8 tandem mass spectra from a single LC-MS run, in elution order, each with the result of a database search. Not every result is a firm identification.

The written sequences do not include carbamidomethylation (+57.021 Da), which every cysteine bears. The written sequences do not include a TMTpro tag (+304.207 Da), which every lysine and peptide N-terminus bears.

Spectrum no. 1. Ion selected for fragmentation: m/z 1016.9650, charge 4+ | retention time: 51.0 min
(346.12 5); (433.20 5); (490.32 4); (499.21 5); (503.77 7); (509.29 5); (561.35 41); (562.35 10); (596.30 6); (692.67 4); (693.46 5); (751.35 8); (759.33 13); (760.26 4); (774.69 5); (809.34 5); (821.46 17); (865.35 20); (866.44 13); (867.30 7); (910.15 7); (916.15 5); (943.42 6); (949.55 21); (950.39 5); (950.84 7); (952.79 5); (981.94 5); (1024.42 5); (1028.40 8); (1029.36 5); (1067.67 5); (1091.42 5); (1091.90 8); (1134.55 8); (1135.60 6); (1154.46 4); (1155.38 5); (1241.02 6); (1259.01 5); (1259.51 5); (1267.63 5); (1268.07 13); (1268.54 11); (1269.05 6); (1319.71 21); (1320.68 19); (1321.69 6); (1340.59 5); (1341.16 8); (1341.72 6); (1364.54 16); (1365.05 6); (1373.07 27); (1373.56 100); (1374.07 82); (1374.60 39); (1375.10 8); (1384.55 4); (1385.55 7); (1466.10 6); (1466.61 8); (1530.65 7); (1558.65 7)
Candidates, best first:
- QGAPYQGQGQPNPQQYGGGGGGQYGGGGQYGGGGQYGGGR at M+1 [75%]
- something unlisted [25%]
Peak assignments:
(346.12 5) [y4]; (433.20 5) [?]; (490.32 4) [b2]; (499.21 5) [?]; (503.77 7) [?]; (509.29 5) [y5]; (561.35 41) [b3]; (562.35 10) [b3 M+1]; (596.30 6) [?]; (692.67 4) [?]; (693.46 5) [?]; (751.35 8) [y8]; (759.33 13) [?]; (760.26 4) [?]; (774.69 5) [?]; (809.34 5) [?]; (821.46 17) [b5]; (865.35 20) [y10]; (866.44 13) [y10 M+1]; (867.30 7) [?]; (910.15 7) [?]; (916.15 5) [?]; (943.42 6) [?]; (949.55 21) [b6]; (950.39 5) [b6 M+1]; (950.84 7) [?]; (952.79 5) [?]; (981.94 5) [?]; (1024.42 5) [?]; (1028.40 8) [y11]; (1029.36 5) [y11 M+1]; (1067.67 5) [?]; (1091.42 5) [?]; (1091.90 8) [?]; (1134.55 8) [b8]; (1135.60 6) [b8 M+1]; (1154.46 4) [?]; (1155.38 5) [?]; (1241.02 6) [?]; (1259.01 5) [?]; (1259.51 5) [?]; (1267.63 5) [y28²⁺]; (1268.07 13) [?]; (1268.54 11) [?]; (1269.05 6) [?]; (1319.71 21) [b10]; (1320.68 19) [b10 M+1]; (1321.69 6) [?]; (1340.59 5) [b24²⁺]; (1341.16 8) [?]; (1341.72 6) [?]; (1364.54 16) [?]; (1365.05 6) [?]; (1373.07 27) [?]; (1373.56 100) [y30²⁺]; (1374.07 82) [?]; (1374.60 39) [?]; (1375.10 8) [?]; (1384.55 4) [y16]; (1385.55 7) [?]; (1466.10 6) [?]; (1466.61 8) [?]; (1530.65 7) [?]; (1558.65 7) [?]

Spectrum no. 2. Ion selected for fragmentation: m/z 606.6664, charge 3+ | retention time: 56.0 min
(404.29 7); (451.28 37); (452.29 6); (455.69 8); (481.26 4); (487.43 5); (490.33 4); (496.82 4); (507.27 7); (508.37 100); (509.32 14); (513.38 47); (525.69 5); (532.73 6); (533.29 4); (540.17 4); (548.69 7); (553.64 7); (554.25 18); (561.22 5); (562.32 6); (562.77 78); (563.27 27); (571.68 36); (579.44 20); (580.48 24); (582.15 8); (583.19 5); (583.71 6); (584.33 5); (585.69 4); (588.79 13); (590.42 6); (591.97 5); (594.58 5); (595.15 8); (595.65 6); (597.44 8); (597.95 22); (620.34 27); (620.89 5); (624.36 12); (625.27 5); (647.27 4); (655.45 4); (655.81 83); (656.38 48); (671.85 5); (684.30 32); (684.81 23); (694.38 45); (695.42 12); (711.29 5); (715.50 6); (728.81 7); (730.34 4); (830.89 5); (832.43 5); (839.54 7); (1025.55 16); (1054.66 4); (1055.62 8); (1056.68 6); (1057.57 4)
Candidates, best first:
- VGYSQADVDAGK [99%]
Calculated monoisotopic mass: 1816.9816 Da
Precursor mass error: -2.3 ppm
Protein match: Dihydrolipoamide dehydrogenase (KY5_5052, A0A291QE33)
Organism: Streptomyces formicae
Termini: one end was not made by the enzyme
Stretches of unproven order: G2-Y3, S4-Q5, A6-D7
Peak assignments:
(404.29 7) [b1]; (451.28 37) [y1]; (452.29 6) [y1 M+1]; (455.69 8) [?]; (481.26 4) [?]; (487.43 5) [?]; (490.33 4) [?]; (496.82 4) [?]; (507.27 7) [?]; (508.37 100) [y2]; (509.32 14) [y2 M+1]; (513.38 47) [b7²⁺]; (525.69 5) [?]; (532.73 6) [?]; (533.29 4) [?]; (540.17 4) [?]; (548.69 7) [?]; (553.64 7) [?]; (554.25 18) [?]; (561.22 5) [?]; (562.32 6) [y3-NH3]; (562.77 78) [b8²⁺]; (563.27 27) [?]; (571.68 36) [?]; (579.44 20) [y3]; (580.48 24) [?]; (582.15 8) [?]; (583.19 5) [?]; (583.71 6) [?]; (584.33 5) [?]; (585.69 4) [?]; (588.79 13) [y9-H2O²⁺]; (590.42 6) [?]; (591.97 5) [?]; (594.58 5) [?]; (595.15 8) [?]; (595.65 6) [?]; (597.44 8) [?]; (597.95 22) [y9²⁺]; (620.34 27) [b9²⁺]; (620.89 5) [?]; (624.36 12) [b3]; (625.27 5) [b3 M+1]; (647.27 4) [?]; (655.45 4) [?]; (655.81 83) [b10²⁺]; (656.38 48) [?]; (671.85 5) [?]; (684.30 32) [b11²⁺]; (684.81 23) [?]; (694.38 45) [y4]; (695.42 12) [y4 M+1]; (711.29 5) [?]; (715.50 6) [?]; (728.81 7) [?]; (730.34 4) [?]; (830.89 5) [?]; (832.43 5) [?]; (839.54 7) [b5]; (1025.55 16) [b7]; (1054.66 4) [?]; (1055.62 8) [?]; (1056.68 6) [?]; (1057.57 4) [?]

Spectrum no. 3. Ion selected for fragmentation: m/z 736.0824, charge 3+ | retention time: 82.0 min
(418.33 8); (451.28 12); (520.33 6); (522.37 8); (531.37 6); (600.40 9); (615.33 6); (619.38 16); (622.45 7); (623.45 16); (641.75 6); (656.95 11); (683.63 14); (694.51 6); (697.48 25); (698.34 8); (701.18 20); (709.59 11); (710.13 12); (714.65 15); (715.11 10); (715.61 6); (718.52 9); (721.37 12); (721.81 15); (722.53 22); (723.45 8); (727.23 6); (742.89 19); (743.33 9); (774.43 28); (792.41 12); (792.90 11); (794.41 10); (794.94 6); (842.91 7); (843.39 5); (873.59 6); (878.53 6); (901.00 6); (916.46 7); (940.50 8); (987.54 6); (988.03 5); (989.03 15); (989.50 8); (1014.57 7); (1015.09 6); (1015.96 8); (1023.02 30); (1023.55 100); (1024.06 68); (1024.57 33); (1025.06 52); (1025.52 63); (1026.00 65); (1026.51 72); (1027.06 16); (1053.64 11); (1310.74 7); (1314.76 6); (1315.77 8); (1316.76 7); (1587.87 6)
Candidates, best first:
- TNVPNIYAIGDVTAK, carrying a sodium ion in place of a proton (+21.982 Da) at an undetermined site [40%]
- something unlisted [60%]
Peak assignments:
(418.33 8) [?]; (451.28 12) [y1]; (520.33 6) [b2]; (522.37 8) [y2]; (531.37 6) [?]; (600.40 9) [?]; (615.33 6) [?]; (619.38 16) [b3]; (622.45 7) [?]; (623.45 16) [y3]; (641.75 6) [?]; (656.95 11) [?]; (683.63 14) [?]; (694.51 6) [?]; (697.48 25) [?]; (698.34 8) [?]; (701.18 20) [?]; (709.59 11) [?]; (710.13 12) [?]; (714.65 15) [?]; (715.11 10) [?]; (715.61 6) [?]; (718.52 9) [?]; (721.37 12) [?]; (721.81 15) [?]; (722.53 22) [y4]; (723.45 8) [y4 M+1]; (727.23 6) [?]; (742.89 19) [b11²⁺]; (743.33 9) [?]; (774.43 28) [?]; (792.41 12) [b12²⁺]; (792.90 11) [?]; (794.41 10) [y12²⁺]; (794.94 6) [?]; (842.91 7) [b13²⁺]; (843.39 5) [?]; (873.59 6) [?]; (878.53 6) [b14²⁺]; (901.00 6) [y14²⁺]; (916.46 7) [y6]; (940.50 8) [?]; (987.54 6) [?]; (988.03 5) [?]; (989.03 15) [?]; (989.50 8) [?]; (1014.57 7) [?]; (1015.09 6) [?]; (1015.96 8) [?]; (1023.02 30) [?]; (1023.55 100) [?]; (1024.06 68) [?]; (1024.57 33) [?]; (1025.06 52) [?]; (1025.52 63) [?]; (1026.00 65) [?]; (1026.51 72) [?]; (1027.06 16) [?]; (1053.64 11) [?]; (1310.74 7) [?]; (1314.76 6) [?]; (1315.77 8) [?]; (1316.76 7) [?]; (1587.87 6) [y12]

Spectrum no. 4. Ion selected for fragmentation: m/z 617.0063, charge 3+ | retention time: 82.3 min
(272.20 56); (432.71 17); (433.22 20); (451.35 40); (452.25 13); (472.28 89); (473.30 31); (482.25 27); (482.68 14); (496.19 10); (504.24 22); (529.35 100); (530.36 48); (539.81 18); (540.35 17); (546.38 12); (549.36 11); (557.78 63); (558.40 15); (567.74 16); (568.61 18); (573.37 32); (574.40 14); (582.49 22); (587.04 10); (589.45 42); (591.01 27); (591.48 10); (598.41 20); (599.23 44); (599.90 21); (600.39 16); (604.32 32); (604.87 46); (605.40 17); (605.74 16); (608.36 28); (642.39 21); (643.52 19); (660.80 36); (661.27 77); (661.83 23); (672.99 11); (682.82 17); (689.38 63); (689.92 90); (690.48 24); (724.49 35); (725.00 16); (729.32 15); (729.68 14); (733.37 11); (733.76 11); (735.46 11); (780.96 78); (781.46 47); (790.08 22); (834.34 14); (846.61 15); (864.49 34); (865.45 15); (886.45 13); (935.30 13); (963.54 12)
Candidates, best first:
- M[Oxidation]LGLEVDEIGPSLR [99%]
Calculated monoisotopic mass: 1847.9987 Da
Precursor mass error: -0.9 ppm
Protein match: Single-stranded DNA-binding protein (KY5_2580, A0A291Q7S6)
Organism: Streptomyces formicae
Termini: one end was not made by the enzyme
Stretches of unproven order: M1-L4, P11-S12, L13-R14
Peak assignments:
(272.20 56) [?]; (432.71 17) [?]; (433.22 20) [?]; (451.35 40) [?]; (452.25 13) [?]; (472.28 89) [y4]; (473.30 31) [y4 M+1]; (482.25 27) [?]; (482.68 14) [?]; (496.19 10) [?]; (504.24 22) [?]; (529.35 100) [y5]; (530.36 48) [?]; (539.81 18) [b7²⁺]; (540.35 17) [?]; (546.38 12) [?]; (549.36 11) [?]; (557.78 63) [y10²⁺]; (558.40 15) [?]; (567.74 16) [?]; (568.61 18) [?]; (573.37 32) [?]; (574.40 14) [?]; (582.49 22) [?]; (587.04 10) [?]; (589.45 42) [?]; (591.01 27) [?]; (591.48 10) [?]; (598.41 20) [?]; (599.23 44) [?]; (599.90 21) [?]; (600.39 16) [?]; (604.32 32) [b8²⁺]; (604.87 46) [?]; (605.40 17) [?]; (605.74 16) [?]; (608.36 28) [?]; (642.39 21) [y6]; (643.52 19) [?]; (660.80 36) [?]; (661.27 77) [b9²⁺]; (661.83 23) [?]; (672.99 11) [?]; (682.82 17) [?]; (689.38 63) [b10²⁺]; (689.92 90) [?]; (690.48 24) [?]; (724.49 35) [?]; (725.00 16) [?]; (729.32 15) [?]; (729.68 14) [?]; (733.37 11) [?]; (733.76 11) [?]; (735.46 11) [b4]; (780.96 78) [?]; (781.46 47) [b12²⁺]; (790.08 22) [?]; (834.34 14) [?]; (846.61 15) [?]; (864.49 34) [b5]; (865.45 15) [b5 M+1]; (886.45 13) [y8]; (935.30 13) [?]; (963.54 12) [b6]

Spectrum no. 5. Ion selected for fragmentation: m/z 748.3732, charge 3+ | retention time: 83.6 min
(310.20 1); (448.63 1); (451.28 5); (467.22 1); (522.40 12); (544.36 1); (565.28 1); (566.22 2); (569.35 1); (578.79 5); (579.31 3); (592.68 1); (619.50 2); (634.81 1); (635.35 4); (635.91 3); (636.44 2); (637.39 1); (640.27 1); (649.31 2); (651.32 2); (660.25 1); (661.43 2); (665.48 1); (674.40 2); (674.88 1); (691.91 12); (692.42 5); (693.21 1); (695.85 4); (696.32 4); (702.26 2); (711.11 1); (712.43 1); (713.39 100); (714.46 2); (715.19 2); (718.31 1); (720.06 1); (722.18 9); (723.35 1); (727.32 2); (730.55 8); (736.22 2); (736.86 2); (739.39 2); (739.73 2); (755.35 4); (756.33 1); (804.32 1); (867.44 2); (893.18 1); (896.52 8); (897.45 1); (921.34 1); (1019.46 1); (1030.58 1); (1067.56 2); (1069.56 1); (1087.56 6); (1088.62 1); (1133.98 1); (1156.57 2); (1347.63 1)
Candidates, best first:
- TFSFADGGPYPYAYQVR [90%]
Calculated monoisotopic mass: 2242.1020 Da
Precursor mass error: -1.9 ppm
Protein match: FAD-binding protein (KY5_6674, A0A291QJE3)
Organism: Streptomyces formicae
Termini: one end was not made by the enzyme
Stretches of unproven order: T1-D6, P9-Y10, P11-R17
Peak assignments:
(310.20 1) [?]; (448.63 1) [?]; (451.28 5) [?]; (467.22 1) [?]; (522.40 12) [?]; (544.36 1) [?]; (565.28 1) [?]; (566.22 2) [?]; (569.35 1) [?]; (578.79 5) [y9²⁺]; (579.31 3) [?]; (592.68 1) [?]; (619.50 2) [?]; (634.81 1) [?]; (635.35 4) [?]; (635.91 3) [y11²⁺]; (636.44 2) [?]; (637.39 1) [?]; (640.27 1) [?]; (649.31 2) [?]; (651.32 2) [?]; (660.25 1) [?]; (661.43 2) [?]; (665.48 1) [?]; (674.40 2) [b10²⁺]; (674.88 1) [?]; (691.91 12) [?]; (692.42 5) [?]; (693.21 1) [?]; (695.85 4) [?]; (696.32 4) [?]; (702.26 2) [?]; (711.11 1) [?]; (712.43 1) [?]; (713.39 100) [b11-H2O²⁺]; (714.46 2) [?]; (715.19 2) [?]; (718.31 1) [?]; (720.06 1) [?]; (722.18 9) [?]; (723.35 1) [?]; (727.32 2) [?]; (730.55 8) [?]; (736.22 2) [?]; (736.86 2) [?]; (739.39 2) [?]; (739.73 2) [?]; (755.35 4) [?]; (756.33 1) [?]; (804.32 1) [?]; (867.44 2) [?]; (893.18 1) [?]; (896.52 8) [y7]; (897.45 1) [y7 M+1]; (921.34 1) [?]; (1019.46 1) [?]; (1030.58 1) [?]; (1067.56 2) [?]; (1069.56 1) [?]; (1087.56 6) [b8]; (1088.62 1) [b8 M+1]; (1133.98 1) [?]; (1156.57 2) [y9]; (1347.63 1) [?]

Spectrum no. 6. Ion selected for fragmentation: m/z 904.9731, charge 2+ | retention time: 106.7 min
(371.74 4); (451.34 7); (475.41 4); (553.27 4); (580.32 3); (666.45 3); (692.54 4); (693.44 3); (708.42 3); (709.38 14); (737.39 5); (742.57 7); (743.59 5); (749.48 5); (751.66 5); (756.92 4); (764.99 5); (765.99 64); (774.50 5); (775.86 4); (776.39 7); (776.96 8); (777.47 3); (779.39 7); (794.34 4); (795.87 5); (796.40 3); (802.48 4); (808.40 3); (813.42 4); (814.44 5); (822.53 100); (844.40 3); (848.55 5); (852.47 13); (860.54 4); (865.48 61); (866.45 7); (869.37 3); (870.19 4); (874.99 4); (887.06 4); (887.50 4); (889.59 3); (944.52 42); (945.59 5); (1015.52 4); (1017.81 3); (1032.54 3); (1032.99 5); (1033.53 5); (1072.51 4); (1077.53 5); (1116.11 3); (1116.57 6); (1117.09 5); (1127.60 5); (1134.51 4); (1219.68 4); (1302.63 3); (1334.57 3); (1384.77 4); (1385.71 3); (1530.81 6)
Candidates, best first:
- GIDFGAPDGPADLIF [99%]
Calculated monoisotopic mass: 1807.9317 Da
Precursor mass error: -0.0 ppm
Termini: one end was not made by the enzyme
Stretches of unproven order: G1-I2, P7-D8, P10-A11, D12-L13, I14-F15
Peak assignments:
(371.74 4) [?]; (451.34 7) [?]; (475.41 4) [b2]; (553.27 4) [?]; (580.32 3) [?]; (666.45 3) [?]; (692.54 4) [?]; (693.44 3) [?]; (708.42 3) [?]; (709.38 14) [a4]; (737.39 5) [b4]; (742.57 7) [?]; (743.59 5) [?]; (749.48 5) [?]; (751.66 5) [?]; (756.92 4) [?]; (764.99 5) [?]; (765.99 64) [?]; (774.50 5) [?]; (775.86 4) [?]; (776.39 7) [b5-H2O]; (776.96 8) [?]; (777.47 3) [?]; (779.39 7) [?]; (794.34 4) [b5]; (795.87 5) [?]; (796.40 3) [?]; (802.48 4) [?]; (808.40 3) [?]; (813.42 4) [?]; (814.44 5) [?]; (822.53 100) [?]; (844.40 3) [?]; (848.55 5) [?]; (852.47 13) [?]; (860.54 4) [?]; (865.48 61) [b6]; (866.45 7) [b6 M+1]; (869.37 3) [?]; (870.19 4) [?]; (874.99 4) [?]; (887.06 4) [?]; (887.50 4) [?]; (889.59 3) [?]; (944.52 42) [y9]; (945.59 5) [y9 M+1]; (1015.52 4) [y10]; (1017.81 3) [?]; (1032.54 3) [?]; (1032.99 5) [?]; (1033.53 5) [?]; (1072.51 4) [y11]; (1077.53 5) [b8]; (1116.11 3) [?]; (1116.57 6) [b9-H2O]; (1117.09 5) [?]; (1127.60 5) [?]; (1134.51 4) [b9]; (1219.68 4) [y12]; (1302.63 3) [b11]; (1334.57 3) [y13]; (1384.77 4) [?]; (1385.71 3) [?]; (1530.81 6) [b13]

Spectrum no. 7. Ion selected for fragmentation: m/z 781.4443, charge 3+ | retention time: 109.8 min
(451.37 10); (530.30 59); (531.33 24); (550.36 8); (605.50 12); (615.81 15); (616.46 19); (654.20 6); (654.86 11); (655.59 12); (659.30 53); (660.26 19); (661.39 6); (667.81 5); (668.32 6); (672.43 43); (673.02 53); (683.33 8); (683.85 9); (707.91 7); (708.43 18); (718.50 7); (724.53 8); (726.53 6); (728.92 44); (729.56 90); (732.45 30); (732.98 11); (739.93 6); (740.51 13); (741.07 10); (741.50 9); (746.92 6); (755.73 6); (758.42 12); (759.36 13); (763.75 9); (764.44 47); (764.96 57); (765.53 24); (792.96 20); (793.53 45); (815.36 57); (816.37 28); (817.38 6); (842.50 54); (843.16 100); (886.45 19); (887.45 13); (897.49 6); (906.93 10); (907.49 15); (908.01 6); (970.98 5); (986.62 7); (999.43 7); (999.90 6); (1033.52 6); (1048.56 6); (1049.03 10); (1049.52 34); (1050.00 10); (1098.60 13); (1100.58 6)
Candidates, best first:
- LLTLQLDELIAGVEPERE [99%]
Calculated monoisotopic mass: 2341.3065 Da
Precursor mass error: +1.9 ppm
Protein match: DNA integrity scanning protein DisA (disA, A0A291QDF0)
Organism: Streptomyces formicae
Termini: one end was not made by the enzyme
Stretches of unproven order: L1-L6, D7-L9, P15-R17
Peak assignments:
(451.37 10) [?]; (530.30 59) [y4]; (531.33 24) [?]; (550.36 8) [?]; (605.50 12) [?]; (615.81 15) [?]; (616.46 19) [?]; (654.20 6) [?]; (654.86 11) [?]; (655.59 12) [?]; (659.30 53) [y5]; (660.26 19) [y5 M+1]; (661.39 6) [?]; (667.81 5) [?]; (668.32 6) [?]; (672.43 43) [b9²⁺]; (673.02 53) [?]; (683.33 8) [?]; (683.85 9) [?]; (707.91 7) [?]; (708.43 18) [?]; (718.50 7) [?]; (724.53 8) [?]; (726.53 6) [?]; (728.92 44) [b10²⁺]; (729.56 90) [?]; (732.45 30) [?]; (732.98 11) [?]; (739.93 6) [?]; (740.51 13) [?]; (741.07 10) [?]; (741.50 9) [?]; (746.92 6) [?]; (755.73 6) [?]; (758.42 12) [y6]; (759.36 13) [?]; (763.75 9) [?]; (764.44 47) [?]; (764.96 57) [b11²⁺]; (765.53 24) [?]; (792.96 20) [b12²⁺]; (793.53 45) [?]; (815.36 57) [y7]; (816.37 28) [y7 M+1]; (817.38 6) [?]; (842.50 54) [b13²⁺]; (843.16 100) [?]; (886.45 19) [y8]; (887.45 13) [y8 M+1]; (897.49 6) [?]; (906.93 10) [?]; (907.49 15) [b14²⁺]; (908.01 6) [?]; (970.98 5) [?]; (986.62 7) [b6]; (999.43 7) [y9]; (999.90 6) [?]; (1033.52 6) [?]; (1048.56 6) [?]; (1049.03 10) [?]; (1049.52 34) [?]; (1050.00 10) [?]; (1098.60 13) [b17²⁺]; (1100.58 6) [?]

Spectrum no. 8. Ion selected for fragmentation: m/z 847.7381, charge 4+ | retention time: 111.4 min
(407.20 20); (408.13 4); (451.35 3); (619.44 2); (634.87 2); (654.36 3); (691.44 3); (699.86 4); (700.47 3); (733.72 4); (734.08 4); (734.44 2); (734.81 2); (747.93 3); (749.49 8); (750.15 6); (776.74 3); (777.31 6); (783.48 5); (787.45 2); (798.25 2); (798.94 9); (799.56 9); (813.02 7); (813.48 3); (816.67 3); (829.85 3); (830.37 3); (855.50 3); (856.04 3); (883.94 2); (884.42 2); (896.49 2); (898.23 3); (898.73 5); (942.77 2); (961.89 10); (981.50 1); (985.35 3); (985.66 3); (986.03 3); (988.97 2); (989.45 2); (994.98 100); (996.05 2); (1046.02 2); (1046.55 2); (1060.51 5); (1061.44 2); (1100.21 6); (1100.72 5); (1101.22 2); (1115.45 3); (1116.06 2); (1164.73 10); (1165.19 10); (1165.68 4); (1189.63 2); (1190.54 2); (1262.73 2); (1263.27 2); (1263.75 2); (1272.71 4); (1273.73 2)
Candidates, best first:
- LTALLLDDPAAVVLGKEPVSVDGVPAGY [90%]
Calculated monoisotopic mass: 3386.9198 Da
Precursor mass error: +1.0 ppm
Protein match: Dimethylglycine oxidase (KY5_1140, A0A291Q3R3)
Organism: Streptomyces formicae
Termini: one end was not made by the enzyme
Stretches of unproven order: L1-L5, L6-V12, L14-K16, P18-V19, V21-V24, P25-Y28
Peak assignments:
(407.20 20) [y4]; (408.13 4) [y4 M+1]; (451.35 3) [?]; (619.44 2) [?]; (634.87 2) [?]; (654.36 3) [?]; (691.44 3) [?]; (699.86 4) [?]; (700.47 3) [?]; (733.72 4) [?]; (734.08 4) [?]; (734.44 2) [?]; (734.81 2) [?]; (747.93 3) [?]; (749.49 8) [b12²⁺]; (750.15 6) [?]; (776.74 3) [?]; (777.31 6) [y8]; (783.48 5) [?]; (787.45 2) [?]; (798.25 2) [?]; (798.94 9) [b13²⁺]; (799.56 9) [?]; (813.02 7) [?]; (813.48 3) [?]; (816.67 3) [b5]; (829.85 3) [?]; (830.37 3) [?]; (855.50 3) [?]; (856.04 3) [?]; (883.94 2) [?]; (884.42 2) [?]; (896.49 2) [?]; (898.23 3) [?]; (898.73 5) [?]; (942.77 2) [?]; (961.89 10) [?]; (981.50 1) [?]; (985.35 3) [?]; (985.66 3) [?]; (986.03 3) [?]; (988.97 2) [?]; (989.45 2) [?]; (994.98 100) [?]; (996.05 2) [?]; (1046.02 2) [?]; (1046.55 2) [?]; (1060.51 5) [y11]; (1061.44 2) [y11 M+1]; (1100.21 6) [b16²⁺]; (1100.72 5) [?]; (1101.22 2) [?]; (1115.45 3) [?]; (1116.06 2) [?]; (1164.73 10) [b17²⁺]; (1165.19 10) [?]; (1165.68 4) [?]; (1189.63 2) [y12]; (1190.54 2) [y12 M+1]; (1262.73 2) [b19²⁺]; (1263.27 2) [?]; (1263.75 2) [?]; (1272.71 4) [?]; (1273.73 2) [?]

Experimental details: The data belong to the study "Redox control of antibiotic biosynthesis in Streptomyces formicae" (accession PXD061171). Source organism: Streptomyces formicae. Sample details: material: whole-cell biomass; medium: SFM agar; time: 5 days growth. Protein digestion was performed with trypsin. MS instrument: Orbitrap Eclipse | fragmentation: CID. Fragments were measured at unit resolution, so match them within 0.5 m/z.